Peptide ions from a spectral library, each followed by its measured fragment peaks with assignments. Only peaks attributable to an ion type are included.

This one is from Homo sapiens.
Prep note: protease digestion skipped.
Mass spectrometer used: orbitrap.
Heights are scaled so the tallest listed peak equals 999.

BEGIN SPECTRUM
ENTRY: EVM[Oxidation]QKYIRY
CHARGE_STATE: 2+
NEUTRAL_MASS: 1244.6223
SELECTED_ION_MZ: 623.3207
#mass INTENSITY label
86.097 63 imm L/I
101.071 47 imm Q
136.076 78 imm Y
201.124 459 a2+
229.118 218 b2+
276.101 51 internal-M[Oxidation]Q
338.184 187 y2+
358.143 312 b3-H2O+
451.266 259 y3+
614.326 999 y4+
742.430 452 y5+
870.483 406 y6+
1017.527 187 y7+
END SPECTRUM
Probability: 99%

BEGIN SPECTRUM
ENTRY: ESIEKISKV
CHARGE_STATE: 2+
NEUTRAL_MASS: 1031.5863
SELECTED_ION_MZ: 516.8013
#mass INTENSITY label
72.079 429 imm V
84.045 148 imm E-H2O
84.082 302 imm K-NH3
86.097 999 imm L/I
102.055 311 a1+
118.087 234 y1+
173.129 106 internal-SI-CO
189.088 174 a2+
199.072 220 b2-H2O+
201.124 87 internal-SI
216.135 289 internal-SK
217.082 226 b2+
243.134 83 internal-IE
246.182 180 y2+
312.156 210 b3-H2O+
329.220 81 internal-KIS
333.214 245 y3+
371.229 127 internal-IEK
446.298 163 y4+
457.315 145 internal-KISK
574.393 283 y5+
682.378 282 b6-H2O+
685.424 77 y6-H2O+
703.436 411 y6+
769.408 176 b7-H2O+
816.518 252 y7+
897.503 97 b8-H2O+
915.515 434 b8+
1032.597 186 parent+
END SPECTRUM
Probability: 99%